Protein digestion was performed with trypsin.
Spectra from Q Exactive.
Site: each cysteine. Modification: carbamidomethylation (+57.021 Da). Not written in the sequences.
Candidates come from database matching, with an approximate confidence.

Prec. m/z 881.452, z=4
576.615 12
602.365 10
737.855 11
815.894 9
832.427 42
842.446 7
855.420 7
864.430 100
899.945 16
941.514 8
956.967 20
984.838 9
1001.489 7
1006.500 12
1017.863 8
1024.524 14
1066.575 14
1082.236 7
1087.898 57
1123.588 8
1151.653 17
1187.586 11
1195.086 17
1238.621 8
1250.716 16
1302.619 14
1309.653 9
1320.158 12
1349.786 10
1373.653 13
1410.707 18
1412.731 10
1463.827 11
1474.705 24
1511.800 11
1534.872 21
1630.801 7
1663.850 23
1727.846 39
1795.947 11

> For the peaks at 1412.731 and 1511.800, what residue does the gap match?
The residue matching the gap of 99.069 is valine (V), residue mass 99.068.

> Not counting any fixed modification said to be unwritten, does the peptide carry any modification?
Yes, oxidation on M1 and oxidation on M26.

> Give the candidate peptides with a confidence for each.
M(ox)NPLVSLLHLYDVVNAPGVTADVSHM(ox)DTGAVVR [confident]

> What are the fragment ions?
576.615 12 y(17) 3+
602.365 10 y(6)
737.855 11 y(14) 2+
815.894 9 y(16) 2+
832.427 42 none
842.446 7 none
855.420 7 y(17)-H2O 2+
864.430 100 y(8)
899.945 16 y(18) 2+
941.514 8 none
956.967 20 y(19) 2+
984.838 9 y(28) 3+
1001.489 7 y(9)
1006.500 12 y(20) 2+
1017.863 8 y(29) 3+
1024.524 14 y(10)-CH4SO
1066.575 14 b(20)-H2O 2+
1082.236 7 none
1087.898 57 y(31) 3+
1123.588 8 y(11)-CH4SO
1151.653 17 none
1187.586 11 y(11)
1195.086 17 y(23) 2+
1238.621 8 y(12)-CH4SO
1250.716 16 none
1302.619 14 y(12)
1309.653 9 y(13)-CH4SO
1320.158 12 y(25) 2+
1349.786 10 none
1373.653 13 y(13)
1410.707 18 y(14)-CH4SO
1412.731 10 b(12)
1463.827 11 none
1474.705 24 y(14)
1511.800 11 b(13)
1534.872 21 none
1630.801 7 y(16)
1663.850 23 y(17)-CH4SO
1727.846 39 y(17)
1795.947 11 b(16)